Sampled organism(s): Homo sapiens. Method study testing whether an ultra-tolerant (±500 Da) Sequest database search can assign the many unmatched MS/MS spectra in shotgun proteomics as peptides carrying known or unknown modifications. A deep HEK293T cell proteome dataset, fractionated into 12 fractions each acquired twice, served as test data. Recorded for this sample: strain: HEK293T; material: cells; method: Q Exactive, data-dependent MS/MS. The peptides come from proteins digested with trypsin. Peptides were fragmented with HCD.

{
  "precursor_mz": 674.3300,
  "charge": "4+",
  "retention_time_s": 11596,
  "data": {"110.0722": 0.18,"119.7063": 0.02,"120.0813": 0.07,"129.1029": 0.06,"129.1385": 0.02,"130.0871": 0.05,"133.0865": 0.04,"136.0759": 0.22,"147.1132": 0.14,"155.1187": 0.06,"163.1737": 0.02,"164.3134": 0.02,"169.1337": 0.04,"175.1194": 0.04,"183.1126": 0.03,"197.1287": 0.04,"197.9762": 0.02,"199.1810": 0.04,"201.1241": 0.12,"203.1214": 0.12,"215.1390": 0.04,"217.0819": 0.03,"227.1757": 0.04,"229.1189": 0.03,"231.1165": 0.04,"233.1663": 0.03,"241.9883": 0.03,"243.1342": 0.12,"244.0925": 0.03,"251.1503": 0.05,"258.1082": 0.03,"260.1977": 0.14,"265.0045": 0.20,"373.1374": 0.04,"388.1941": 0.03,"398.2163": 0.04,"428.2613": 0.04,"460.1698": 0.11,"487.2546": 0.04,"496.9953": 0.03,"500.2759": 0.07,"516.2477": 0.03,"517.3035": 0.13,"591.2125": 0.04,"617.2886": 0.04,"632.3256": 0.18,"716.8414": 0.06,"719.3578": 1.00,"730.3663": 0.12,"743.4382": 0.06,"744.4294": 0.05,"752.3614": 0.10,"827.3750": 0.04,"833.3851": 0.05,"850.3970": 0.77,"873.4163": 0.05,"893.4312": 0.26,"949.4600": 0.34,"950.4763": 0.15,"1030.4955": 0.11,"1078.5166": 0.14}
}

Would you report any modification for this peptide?
Yes, carbamidomethylation on C2.

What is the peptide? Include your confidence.
RC[+57.0215]TQALYHSSIDALEVMSDQELK (confidence 0.99)

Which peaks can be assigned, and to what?
147.1132 [y1] | 260.1977 [y2] | 517.3035 [y4] | 632.3256 [y5] | 719.3578 [y6] | 850.3970 [y7] | 949.4600 [y8] | 1078.5166 [y9] | 617.2886 [b5] | 730.3663 [b6] | 893.4312 [b7] | 1030.4955 [b8] | 716.8414 [b12²⁺] | 752.3614 [b13²⁺] | 873.4163 [b15²⁺] | 129.1029 [y1-H2O] | 130.0871 [y1-NH3] | 500.2759 [y4-NH3] | 833.3851 [y7-NH3] | 183.1126 [int SI-H2O] | 201.1241 [int SI] | 203.1214 [int VM-CO] | 215.1390 [int LE-CO] | 229.1189 [int ID] | 231.1165 [int VM] | 243.1342 [int LE] | 244.0925 [int DQ] | 258.1082 [int QE] | 373.1374 [int DQE] | 460.1698 [int SDQE] | 110.0722 [imm. H] | 136.0759 [imm. Y]

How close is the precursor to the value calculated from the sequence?
The expected m/z is 674.3270, making the error +4.4 ppm.

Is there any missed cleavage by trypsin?
1 missed, following R1.